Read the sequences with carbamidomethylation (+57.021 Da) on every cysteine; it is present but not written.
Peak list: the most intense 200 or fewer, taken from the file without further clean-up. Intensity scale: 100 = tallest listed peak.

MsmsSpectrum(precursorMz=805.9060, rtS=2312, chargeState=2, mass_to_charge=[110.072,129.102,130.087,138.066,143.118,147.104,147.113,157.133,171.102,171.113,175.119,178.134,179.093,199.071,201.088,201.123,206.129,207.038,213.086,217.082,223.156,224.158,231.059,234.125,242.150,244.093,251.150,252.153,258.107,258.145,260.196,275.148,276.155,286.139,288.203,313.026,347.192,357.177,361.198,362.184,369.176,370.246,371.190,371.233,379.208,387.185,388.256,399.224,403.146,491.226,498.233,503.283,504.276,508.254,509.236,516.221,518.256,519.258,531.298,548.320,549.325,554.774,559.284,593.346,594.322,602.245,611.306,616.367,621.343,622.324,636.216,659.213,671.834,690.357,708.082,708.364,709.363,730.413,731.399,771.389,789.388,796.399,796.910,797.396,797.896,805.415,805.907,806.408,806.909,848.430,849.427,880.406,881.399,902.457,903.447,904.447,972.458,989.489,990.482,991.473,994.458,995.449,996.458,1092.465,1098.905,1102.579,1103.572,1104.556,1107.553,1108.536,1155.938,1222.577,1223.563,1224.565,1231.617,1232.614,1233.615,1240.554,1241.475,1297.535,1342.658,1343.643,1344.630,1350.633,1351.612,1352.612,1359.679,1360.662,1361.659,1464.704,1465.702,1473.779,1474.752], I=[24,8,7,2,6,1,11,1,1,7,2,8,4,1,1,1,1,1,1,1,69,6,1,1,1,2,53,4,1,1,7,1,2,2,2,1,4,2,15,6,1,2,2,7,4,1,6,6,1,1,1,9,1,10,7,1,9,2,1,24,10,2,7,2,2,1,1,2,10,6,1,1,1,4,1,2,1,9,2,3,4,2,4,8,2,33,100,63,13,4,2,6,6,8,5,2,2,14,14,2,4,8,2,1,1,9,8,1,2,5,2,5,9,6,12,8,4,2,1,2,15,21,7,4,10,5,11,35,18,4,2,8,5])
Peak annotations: y1 +K 147.11, y2 +I 260.20, y3 +Q 388.26, y4 +D 503.28, y5 +I 616.37, y6 +N 730.41, y8 +GD 902.46, y9 +S 989.49, y10 +L 1102.58, y11 +E 1231.62, y12 +Q[Deamidated] 1360.66, b2 +HI 251.15, b4 +Q[Deamidated]E 509.24, b5 +L 622.32, b8 +SGD 881.40, b9 +N 995.45, b9(2+) 498.23, b10 +I 1108.54, b10(2+) 554.77, b11 +D 1223.56, b12 +Q 1351.61, b13 +I 1464.70, y1-H2O 129.10, y1-NH3 130.09, y3-H2O 370.25, y3-NH3 371.23, y9-NH3 972.46, y12-H2O 1342.66, y12-NH3 1343.64, y12-H2O(2+) 671.83, b3-H2O 362.18, b4-H2O 491.23, a2 223.16, a5 594.32, prec-H2O(2+) 796.91, prec-NH3(2+) 797.40, prec(2+) 805.91, internal LS 201.12, internal QI 242.15, internal DQ 244.09, internal LSG 258.15, internal IDQ 357.18, immonium H 110.07, a2+i 224.16, b2+i 252.15, prec-NH3(2+)+i 797.90, prec(2+)+i 806.41, prec(2+)+2i 806.91, b9+i 996.46, b11+i 1224.57, y11+i 1232.61, y11+2i 1233.62, b12+i 1352.61, y12+i 1361.66, b13+i 1465.70
Match: HIQ[Deamidated]ELSGDNIDQIK [40%]; else HIQELSGDN[Deamidated]IDQIK [30%]; else HIQELSGDNIDQIK with an M+1 precursor [30%]
Protein match: Uroporphyrinogen-III synthase (Mgu, P10746)
Taxon: Homo sapiens
Observed mass: 1609.797 Da

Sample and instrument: Sample organism: Homo sapiens. Protein cleavage by trypsin. The method of fragmentation was HCD.